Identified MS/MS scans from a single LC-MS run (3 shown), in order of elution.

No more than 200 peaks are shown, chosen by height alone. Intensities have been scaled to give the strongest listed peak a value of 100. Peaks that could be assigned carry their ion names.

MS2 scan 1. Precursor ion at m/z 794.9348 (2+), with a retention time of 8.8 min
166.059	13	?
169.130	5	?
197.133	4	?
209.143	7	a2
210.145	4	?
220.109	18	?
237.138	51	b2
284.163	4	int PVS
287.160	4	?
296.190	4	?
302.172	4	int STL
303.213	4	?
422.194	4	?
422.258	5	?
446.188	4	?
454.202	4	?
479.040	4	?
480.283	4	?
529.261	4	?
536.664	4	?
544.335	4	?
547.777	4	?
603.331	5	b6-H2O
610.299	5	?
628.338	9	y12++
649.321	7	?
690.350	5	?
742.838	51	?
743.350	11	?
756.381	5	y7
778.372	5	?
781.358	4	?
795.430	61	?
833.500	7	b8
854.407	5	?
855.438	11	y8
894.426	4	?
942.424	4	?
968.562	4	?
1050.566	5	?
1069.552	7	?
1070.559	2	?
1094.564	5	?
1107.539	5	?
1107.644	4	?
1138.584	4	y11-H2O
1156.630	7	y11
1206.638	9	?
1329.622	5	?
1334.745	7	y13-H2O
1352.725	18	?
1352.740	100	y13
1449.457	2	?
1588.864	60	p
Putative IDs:
  VHPVSTLVQGMHGVK [0.90]
Modified residues: none; Error: -0.3 ppm; Observed mass: 1587.855 Da

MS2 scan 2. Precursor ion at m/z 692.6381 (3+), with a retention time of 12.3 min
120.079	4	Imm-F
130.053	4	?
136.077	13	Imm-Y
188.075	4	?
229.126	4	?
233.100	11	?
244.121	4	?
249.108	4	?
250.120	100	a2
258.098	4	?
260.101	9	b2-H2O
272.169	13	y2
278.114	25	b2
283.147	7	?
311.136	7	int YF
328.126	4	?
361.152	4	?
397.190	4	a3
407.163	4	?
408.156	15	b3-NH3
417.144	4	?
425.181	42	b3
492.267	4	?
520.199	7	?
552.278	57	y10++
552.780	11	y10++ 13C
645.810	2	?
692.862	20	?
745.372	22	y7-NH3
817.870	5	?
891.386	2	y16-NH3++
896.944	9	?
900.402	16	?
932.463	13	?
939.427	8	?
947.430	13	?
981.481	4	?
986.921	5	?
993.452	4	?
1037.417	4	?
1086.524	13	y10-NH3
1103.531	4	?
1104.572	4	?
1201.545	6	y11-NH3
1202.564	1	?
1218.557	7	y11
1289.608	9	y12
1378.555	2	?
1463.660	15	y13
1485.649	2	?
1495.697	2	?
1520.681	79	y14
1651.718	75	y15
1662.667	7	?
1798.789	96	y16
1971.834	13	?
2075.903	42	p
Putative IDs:
  NYFMGC[Propionamide]ADFGHGGGYRPR [0.90]
Modified residues: propionamide on C6; Error: +1.7 ppm; Observed mass: 2074.892 Da

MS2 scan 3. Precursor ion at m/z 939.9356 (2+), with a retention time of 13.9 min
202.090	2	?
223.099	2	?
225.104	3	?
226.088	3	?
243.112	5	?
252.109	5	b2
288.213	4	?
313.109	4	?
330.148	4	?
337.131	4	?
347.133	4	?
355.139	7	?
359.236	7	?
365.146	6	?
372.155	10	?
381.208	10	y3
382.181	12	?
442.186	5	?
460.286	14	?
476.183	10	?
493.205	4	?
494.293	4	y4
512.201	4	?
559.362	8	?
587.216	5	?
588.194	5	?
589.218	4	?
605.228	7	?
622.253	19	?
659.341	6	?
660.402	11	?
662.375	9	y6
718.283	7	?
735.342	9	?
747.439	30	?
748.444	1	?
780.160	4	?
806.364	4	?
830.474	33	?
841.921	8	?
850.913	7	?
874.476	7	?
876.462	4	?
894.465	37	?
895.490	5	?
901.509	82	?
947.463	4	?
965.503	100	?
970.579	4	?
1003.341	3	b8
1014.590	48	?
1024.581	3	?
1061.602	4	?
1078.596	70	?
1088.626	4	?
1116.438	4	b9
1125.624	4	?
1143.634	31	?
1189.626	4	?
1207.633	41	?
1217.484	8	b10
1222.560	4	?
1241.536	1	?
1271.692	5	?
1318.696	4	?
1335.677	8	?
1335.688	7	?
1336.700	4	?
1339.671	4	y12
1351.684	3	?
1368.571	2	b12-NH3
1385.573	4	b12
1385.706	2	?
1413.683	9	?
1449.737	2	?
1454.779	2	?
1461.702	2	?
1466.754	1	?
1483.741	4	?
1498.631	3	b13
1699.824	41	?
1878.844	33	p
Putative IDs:
  HNNC[Propionamide]MASC[Propionamide]LTPAIYAK [0.90]
Modified residues: propionamide on C4 and propionamide on C8; Error: -1.1 ppm; Observed mass: 1877.857 Da

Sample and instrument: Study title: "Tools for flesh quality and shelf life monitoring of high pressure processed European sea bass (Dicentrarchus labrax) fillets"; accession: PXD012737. Sample organism: Dicentrarchus labrax. Myofibrillar (Tris/DTT/SDS) or sarcoplasmic (Tris) muscle extracts, acrylamide alkylation, short-GeLC in-gel trypsin digestion, C18 cleanup; nanoLC ChromXP C18 45 min gradient, TripleTOF 5600, IDA library of pooled mixture then SWATH per pool. Sample details: run type: pooled QC. Peptides were generated by digestion with trypsin. Instrument used: TripleTOF 5600.